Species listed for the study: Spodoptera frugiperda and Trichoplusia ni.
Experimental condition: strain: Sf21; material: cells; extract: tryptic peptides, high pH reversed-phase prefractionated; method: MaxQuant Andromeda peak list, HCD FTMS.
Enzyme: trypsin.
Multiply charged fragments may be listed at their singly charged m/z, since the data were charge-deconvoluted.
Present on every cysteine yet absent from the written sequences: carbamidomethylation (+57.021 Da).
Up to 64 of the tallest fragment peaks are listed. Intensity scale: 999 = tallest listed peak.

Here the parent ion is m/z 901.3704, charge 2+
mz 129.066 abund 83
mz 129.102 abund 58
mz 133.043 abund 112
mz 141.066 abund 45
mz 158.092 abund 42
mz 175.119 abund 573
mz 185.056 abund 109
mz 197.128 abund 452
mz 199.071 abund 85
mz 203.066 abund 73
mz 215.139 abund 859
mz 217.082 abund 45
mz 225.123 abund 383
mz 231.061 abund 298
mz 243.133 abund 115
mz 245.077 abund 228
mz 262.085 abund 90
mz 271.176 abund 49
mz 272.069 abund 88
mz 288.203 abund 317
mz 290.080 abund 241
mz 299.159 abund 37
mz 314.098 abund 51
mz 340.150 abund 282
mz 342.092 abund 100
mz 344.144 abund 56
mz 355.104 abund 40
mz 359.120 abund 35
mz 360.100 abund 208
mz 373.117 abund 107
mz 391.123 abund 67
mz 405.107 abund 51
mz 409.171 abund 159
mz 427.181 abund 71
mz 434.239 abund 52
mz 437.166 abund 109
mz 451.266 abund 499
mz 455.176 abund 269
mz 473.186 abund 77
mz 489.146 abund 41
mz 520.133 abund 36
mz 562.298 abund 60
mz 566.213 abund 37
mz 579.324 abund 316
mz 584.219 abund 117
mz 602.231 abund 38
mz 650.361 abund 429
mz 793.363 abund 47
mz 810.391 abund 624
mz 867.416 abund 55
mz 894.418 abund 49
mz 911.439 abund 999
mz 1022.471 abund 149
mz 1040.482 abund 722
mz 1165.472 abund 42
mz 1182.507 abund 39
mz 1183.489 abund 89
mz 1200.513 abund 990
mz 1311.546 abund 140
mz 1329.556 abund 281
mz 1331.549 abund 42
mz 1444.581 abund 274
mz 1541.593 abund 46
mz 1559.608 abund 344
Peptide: ELDDECETCAQYLR - almost certain, 99%
Mods: only the fixed ones
Formula: C72H112N20O30S2
Calculated monoisotopic mass: 1800.7295 Da
Error: -1.8 ppm
Explained intensity: 86%
Bonds covered: 12 of 13
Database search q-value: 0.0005
Observed mass: 1800.726 Da
Order not shown by the fragments: E1-L2
Interpreted peaks:
mz 129.066 abund 83 ?
mz 129.102 abund 58 ?
mz 133.043 abund 112 C(cam) immonium
mz 141.066 abund 45 ?
mz 158.092 abund 42 y1-NH3+
mz 175.119 abund 573 y1+
mz 185.056 abund 109 ?
mz 197.128 abund 452 ?
mz 199.071 abund 85 ?
mz 203.066 abund 73 int DD-CO
mz 215.139 abund 859 a2+
mz 217.082 abund 45 int DE-CO
mz 225.123 abund 383 b2-H2O+
mz 231.061 abund 298 int DD
mz 243.133 abund 115 b2+
mz 245.077 abund 228 int DE
mz 262.085 abund 90 int TC
mz 271.176 abund 49 y2-NH3+
mz 272.069 abund 88 int EC-H2O
mz 288.203 abund 317 y2+
mz 290.080 abund 241 int EC
mz 299.159 abund 37 ?
mz 314.098 abund 51 ?
mz 340.150 abund 282 b3-H2O+
mz 342.092 abund 100 int DDE-H2O
mz 344.144 abund 56 int LDD
mz 355.104 abund 40 ?
mz 359.120 abund 35 ?
mz 360.100 abund 208 int DDE
mz 373.117 abund 107 ?
mz 391.123 abund 67 ?
mz 405.107 abund 51 int DEC
mz 409.171 abund 159 ?
mz 427.181 abund 71 ?
mz 434.239 abund 52 y3-NH3+
mz 437.166 abund 109 ?
mz 451.266 abund 499 y3+
mz 455.176 abund 269 b4-H2O+
mz 473.186 abund 77 b4+
mz 489.146 abund 41 ?
mz 520.133 abund 36 int DDEC
mz 562.298 abund 60 y4-NH3+
mz 566.213 abund 37 ?
mz 579.324 abund 316 y4+
mz 584.219 abund 117 b5-H2O+
mz 602.231 abund 38 b5+
mz 650.361 abund 429 y5+
mz 793.363 abund 47 y6-NH3+
mz 810.391 abund 624 y6+
mz 867.416 abund 55 ?
mz 894.418 abund 49 y7-NH3+
mz 911.439 abund 999 y7+
mz 1022.471 abund 149 y8-H2O+
mz 1040.482 abund 722 y8+
mz 1165.472 abund 42 ?
mz 1182.507 abund 39 y9-H2O+
mz 1183.489 abund 89 y9-NH3+
mz 1200.513 abund 990 y9+
mz 1311.546 abund 140 y10-H2O+
mz 1329.556 abund 281 y10+
mz 1331.549 abund 42 ?
mz 1444.581 abund 274 y11+
mz 1541.593 abund 46 y12-H2O+
mz 1559.608 abund 344 y12+